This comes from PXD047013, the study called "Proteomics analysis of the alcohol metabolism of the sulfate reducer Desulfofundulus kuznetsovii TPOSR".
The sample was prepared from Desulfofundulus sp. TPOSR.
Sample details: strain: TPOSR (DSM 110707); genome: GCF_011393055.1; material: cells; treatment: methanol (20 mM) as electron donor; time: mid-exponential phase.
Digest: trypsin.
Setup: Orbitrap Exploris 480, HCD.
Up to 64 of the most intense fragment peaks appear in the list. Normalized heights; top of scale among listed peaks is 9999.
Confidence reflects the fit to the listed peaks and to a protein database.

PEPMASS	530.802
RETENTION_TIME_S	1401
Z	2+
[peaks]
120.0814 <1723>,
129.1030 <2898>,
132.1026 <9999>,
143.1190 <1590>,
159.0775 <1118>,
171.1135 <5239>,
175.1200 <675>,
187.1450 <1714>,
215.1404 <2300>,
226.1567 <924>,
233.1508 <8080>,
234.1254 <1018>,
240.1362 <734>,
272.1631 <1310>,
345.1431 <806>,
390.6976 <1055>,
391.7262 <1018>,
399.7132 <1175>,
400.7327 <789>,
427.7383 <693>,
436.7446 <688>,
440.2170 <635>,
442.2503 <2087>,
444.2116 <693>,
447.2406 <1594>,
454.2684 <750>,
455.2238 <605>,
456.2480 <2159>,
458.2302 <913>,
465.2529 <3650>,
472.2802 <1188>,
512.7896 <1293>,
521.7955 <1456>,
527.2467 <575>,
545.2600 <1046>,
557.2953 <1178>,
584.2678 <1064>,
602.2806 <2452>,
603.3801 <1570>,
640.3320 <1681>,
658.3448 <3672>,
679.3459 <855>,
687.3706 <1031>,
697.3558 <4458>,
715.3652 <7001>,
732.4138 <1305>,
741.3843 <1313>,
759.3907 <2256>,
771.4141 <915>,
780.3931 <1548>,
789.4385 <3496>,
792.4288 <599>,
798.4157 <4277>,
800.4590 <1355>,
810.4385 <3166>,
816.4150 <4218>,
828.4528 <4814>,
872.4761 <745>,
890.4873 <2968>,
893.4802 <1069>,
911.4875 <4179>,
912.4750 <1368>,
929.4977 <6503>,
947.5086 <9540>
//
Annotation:
y1+: 132.10
a2+: 143.12
GT internal: 159.08
b2+: 171.11
y2-H2O+: 215.14
y2+: 233.15
b3+: 272.16
GTGE internal: 345.14
y8-H2O++: 436.74
b5-H2O+: 440.22
GEKE internal: 444.21
b9-H2O++: 456.25
b5+: 458.23
b9++: 465.25
KELT internal: 472.28
precursor-H2O++: 521.80
y5+: 603.38
a7+: 687.37
b7-H2O+: 697.36
b7+: 715.37
y6+: 732.41
y7+: 789.44
a8+: 800.46
b8-H2O+: 810.44
b8+: 828.45
y8-H2O+: 872.48
y8+: 890.49
b9-H2O+: 911.49
b9-NH3+: 912.48
b9+: 929.50
y9+: 947.51
Likeliest peptide: IGTGEKELTL (99%)
Molecular formula: C46H81N11O17; Calculated monoisotopic mass: 1059.5812 Da; Share of listed intensity explained: 66%; Precursor neutral mass: 1059.589 Da; Order taken from the database: K6-E7